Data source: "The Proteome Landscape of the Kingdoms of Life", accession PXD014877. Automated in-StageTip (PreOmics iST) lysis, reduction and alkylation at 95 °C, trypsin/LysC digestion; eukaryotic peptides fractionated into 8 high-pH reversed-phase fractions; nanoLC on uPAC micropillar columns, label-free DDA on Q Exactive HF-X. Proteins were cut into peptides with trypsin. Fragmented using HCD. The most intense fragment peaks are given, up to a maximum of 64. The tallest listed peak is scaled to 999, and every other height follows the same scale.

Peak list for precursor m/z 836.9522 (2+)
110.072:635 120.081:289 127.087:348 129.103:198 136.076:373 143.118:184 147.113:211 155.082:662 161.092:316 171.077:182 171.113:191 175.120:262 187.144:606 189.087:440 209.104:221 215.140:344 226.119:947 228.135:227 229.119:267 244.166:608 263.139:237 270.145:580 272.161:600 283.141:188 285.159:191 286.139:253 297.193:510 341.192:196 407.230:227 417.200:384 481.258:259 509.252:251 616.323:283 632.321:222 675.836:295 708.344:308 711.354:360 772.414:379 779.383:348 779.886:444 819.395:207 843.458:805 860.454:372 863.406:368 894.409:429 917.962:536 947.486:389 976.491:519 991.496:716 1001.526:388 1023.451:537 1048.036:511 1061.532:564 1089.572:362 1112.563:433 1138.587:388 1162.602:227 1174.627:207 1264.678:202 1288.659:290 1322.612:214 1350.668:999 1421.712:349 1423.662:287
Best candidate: TLGLNLNSPENLYPK (near certain, 99%)
Chemical formula: C75H121N19O24; Precursor error: +4.0 ppm; Explained intensity: 20%; Bonds covered: 9 of 14; Observed mass: 1671.890 Da
Marked peaks: 129.103 is y1-H2O | 136.076 is immonium Y | 147.113 is y1 | 187.144 is a2 | 215.140 is b2 | 244.166 is y2 | 272.161 is b3 | 407.230 is y3 | 860.454 is y7 | 947.486 is y8 | 1061.532 is y9 | 1288.659 is y11